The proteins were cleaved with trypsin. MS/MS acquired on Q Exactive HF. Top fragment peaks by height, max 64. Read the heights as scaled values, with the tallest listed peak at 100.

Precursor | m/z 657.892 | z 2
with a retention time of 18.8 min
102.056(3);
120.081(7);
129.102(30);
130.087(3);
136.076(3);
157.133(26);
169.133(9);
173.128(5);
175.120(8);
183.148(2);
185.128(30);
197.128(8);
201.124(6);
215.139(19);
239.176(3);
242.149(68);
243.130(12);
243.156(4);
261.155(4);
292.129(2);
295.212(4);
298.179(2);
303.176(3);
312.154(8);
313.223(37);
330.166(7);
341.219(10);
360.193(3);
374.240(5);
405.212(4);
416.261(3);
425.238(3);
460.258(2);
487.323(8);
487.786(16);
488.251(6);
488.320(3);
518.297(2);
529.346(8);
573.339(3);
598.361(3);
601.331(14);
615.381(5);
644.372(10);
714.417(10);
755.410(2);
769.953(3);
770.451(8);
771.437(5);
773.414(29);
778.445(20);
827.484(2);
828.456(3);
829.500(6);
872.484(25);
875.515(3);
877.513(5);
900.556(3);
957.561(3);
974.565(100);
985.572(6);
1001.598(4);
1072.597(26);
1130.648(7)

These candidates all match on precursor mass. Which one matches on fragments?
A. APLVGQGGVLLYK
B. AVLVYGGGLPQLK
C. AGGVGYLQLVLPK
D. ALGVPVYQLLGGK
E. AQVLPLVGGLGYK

ALGVPVYQLLGGK, listed as D. Matched ions (b and y): 1 for A, 0 for B, 0 for C, 13 for D and 0 for E.

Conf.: confident, 99%
Matched peaks:
129.102	y1-H2O
130.087	y1-NH3
136.076	imm(Y)
157.133	a2
169.133	int(VP-CO)
185.128	b2
197.128	int(VP)
242.149	b3
261.155	y3
292.129	int(YQ)
313.223	a4
341.219	b4
360.193	int(PVY)
374.240	y4
405.212	int(YQL)
487.323	y5
487.786	y9 2+
488.251	int(PVYQ)
518.297	int(YQLL)
601.331	int(PVYQL)
615.381	y6
714.417	int(PVYQLL)
778.445	y7
828.456	b8
877.513	y8
974.565	y9
1130.648	y11